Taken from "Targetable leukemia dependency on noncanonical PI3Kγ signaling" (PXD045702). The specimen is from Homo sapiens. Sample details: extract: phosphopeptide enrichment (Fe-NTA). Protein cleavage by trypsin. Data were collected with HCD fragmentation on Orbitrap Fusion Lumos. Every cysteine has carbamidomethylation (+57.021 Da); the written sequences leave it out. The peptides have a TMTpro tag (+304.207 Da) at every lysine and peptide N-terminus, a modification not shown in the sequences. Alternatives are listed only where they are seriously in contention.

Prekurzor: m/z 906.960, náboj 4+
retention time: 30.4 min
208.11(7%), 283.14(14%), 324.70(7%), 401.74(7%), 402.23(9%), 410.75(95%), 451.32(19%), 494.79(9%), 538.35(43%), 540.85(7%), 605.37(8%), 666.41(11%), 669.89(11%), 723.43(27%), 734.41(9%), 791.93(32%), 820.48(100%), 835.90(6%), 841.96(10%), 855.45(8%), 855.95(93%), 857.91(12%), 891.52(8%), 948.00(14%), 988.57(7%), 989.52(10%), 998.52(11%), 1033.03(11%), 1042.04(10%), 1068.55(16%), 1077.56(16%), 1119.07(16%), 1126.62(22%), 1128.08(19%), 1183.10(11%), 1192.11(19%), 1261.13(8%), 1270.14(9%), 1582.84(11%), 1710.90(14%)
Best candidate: TEIKEEEDQPSTSATQSS[+79.9663]PAPGQSK
How sure: moderate, 65%
Alternative assignments: TEIKEEEDQPSTSATQS[+79.9663]SPAPGQSK (very low, 15%); TEIKEEEDQPSTS[+79.9663]ATQSSPAPGQSK (very low, 5%)
These differ only in where the modification sits.
Protein's organism: Homo sapiens; Measured neutral mass: 3623.811 Da
Peaks accounted for, taking the likeliest candidate: y1 at 451.32; y2 at 538.35; y3 at 666.41; y4 at 723.43; y5 at 820.48; y5(2+) at 410.75; y6 at 891.52; y7 at 988.57; y7(2+) at 494.79; b4(2+) at 540.85; b5(2+) at 605.37; b6(2+) at 669.89; b7(2+) at 734.41; b8 at 1582.84; b8(2+) at 791.93; b9 at 1710.90; b9(2+) at 855.95; b11(2+) at 948.00; b12(2+) at 998.52; b13(2+) at 1042.04; b14(2+) at 1077.56; b15(2+) at 1128.08; b16(2+) at 1192.11; y3-H2O(2+) at 324.70; y5-H2O(2+) at 401.74; y5-NH3(2+) at 402.23; b12-H2O(2+) at 989.52; b13-H2O(2+) at 1033.03; b14-H2O(2+) at 1068.55; b15-H2O(2+) at 1119.07; b16-H2O(2+) at 1183.10; b18-H3PO4(2+) at 1270.14; internal-PGQ at 283.14